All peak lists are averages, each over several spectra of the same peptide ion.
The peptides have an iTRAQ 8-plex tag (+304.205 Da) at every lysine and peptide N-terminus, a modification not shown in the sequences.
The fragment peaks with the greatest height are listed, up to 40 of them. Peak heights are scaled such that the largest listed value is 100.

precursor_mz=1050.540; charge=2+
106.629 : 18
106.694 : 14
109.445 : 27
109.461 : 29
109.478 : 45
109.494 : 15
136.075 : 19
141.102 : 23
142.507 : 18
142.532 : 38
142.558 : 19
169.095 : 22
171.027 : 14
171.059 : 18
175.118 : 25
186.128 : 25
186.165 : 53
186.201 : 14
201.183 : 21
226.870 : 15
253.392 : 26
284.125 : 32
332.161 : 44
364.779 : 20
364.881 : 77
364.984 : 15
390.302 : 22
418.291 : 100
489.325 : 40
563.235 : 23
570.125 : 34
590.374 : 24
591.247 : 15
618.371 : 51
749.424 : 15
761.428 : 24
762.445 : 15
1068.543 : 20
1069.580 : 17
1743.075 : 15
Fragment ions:
175.118: y1 +R
761.428: y7
1068.543: y10 +SGY
418.291: b1 +L
489.325: b2 +A
618.371: b3 +E
749.424: b4 +M
390.302: a1
590.374: a3
284.125: internal PAD
332.161: internal YPA
136.075: immonium Y
Candidates: {"LAEMPADSGYPAYLAAR": "90%"}
Modified residues: only the fixed ones
Elemental formula: C87[13C]7H146N23[15N]O28S
Source protein: V-type proton ATPase catalytic subunit A (VHA-A, O23654)
Order taken from the database: P5-D7, S8-Y10, P11-A16

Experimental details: Taxon: Arabidopsis thaliana. Peptides were fragmented with HCD.